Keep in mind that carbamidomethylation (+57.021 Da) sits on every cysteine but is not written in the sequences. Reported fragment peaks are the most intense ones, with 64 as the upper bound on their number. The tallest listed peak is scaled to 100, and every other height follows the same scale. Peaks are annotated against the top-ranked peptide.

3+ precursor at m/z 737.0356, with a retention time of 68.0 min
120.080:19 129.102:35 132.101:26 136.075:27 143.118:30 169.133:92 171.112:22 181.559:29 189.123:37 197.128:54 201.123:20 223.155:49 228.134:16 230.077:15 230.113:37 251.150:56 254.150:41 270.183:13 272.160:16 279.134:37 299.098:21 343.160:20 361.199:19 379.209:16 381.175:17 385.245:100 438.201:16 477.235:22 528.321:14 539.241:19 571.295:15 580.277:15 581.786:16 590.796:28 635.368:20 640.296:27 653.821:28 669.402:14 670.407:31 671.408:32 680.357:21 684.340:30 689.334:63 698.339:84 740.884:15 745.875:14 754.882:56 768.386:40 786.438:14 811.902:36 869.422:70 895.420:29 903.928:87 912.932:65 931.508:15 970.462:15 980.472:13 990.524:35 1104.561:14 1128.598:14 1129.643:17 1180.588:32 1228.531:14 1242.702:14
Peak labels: {"y1 +L": 132.101, "y2 +G": 189.123, "y4 +PV": 385.245, "y12": 1128.598, "b2 +HI": 251.150, "b3 +Q": 379.209, "b4 +C": 539.241, "b5 +T": 640.296, "b6 +K": 768.386, "b8 +PD": 980.472, "b10 +TV": 1180.588, "b10^2": 590.796, "b13^2 +GSA": 698.339, "b14^2 +L": 754.882, "b15^2 +N": 811.902, "b16^2 +D": 869.422, "b17^2 +S": 912.932, "y2-H2O": 171.112, "y3-H2O": 270.183, "b3-H2O": 361.199, "b10-H2O^2": 581.786, "b12-H2O^2": 653.821, "b13-H2O^2": 689.334, "b14-H2O^2": 745.875, "b17-H2O^2": 903.928, "a2": 223.155, "internal PV-CO": 169.133, "internal PV": 197.128, "internal TV": 201.123, "internal LN": 228.134, "internal ND": 230.077, "internal PVG": 254.150, "internal SAL": 272.160, "internal LND": 343.160}
Proposed peptide: HIQCTKPDTVGSALNDSPVGL
Probability correct: 99%
Modified residues: only the fixed ones; Theoretical neutral mass: 2208.0845 Da; Precursor error: +0.2 ppm; Matched intensity: 66%; Residues the ladder does not order: H1-I2, P7-D8, G11-A13, P18-V19

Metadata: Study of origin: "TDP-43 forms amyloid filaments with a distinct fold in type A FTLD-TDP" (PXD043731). organism=Homo sapiens. Proteolysis was carried out with chymotrypsin. Fragmentation by HCD; spectra measured on Orbitrap Eclipse.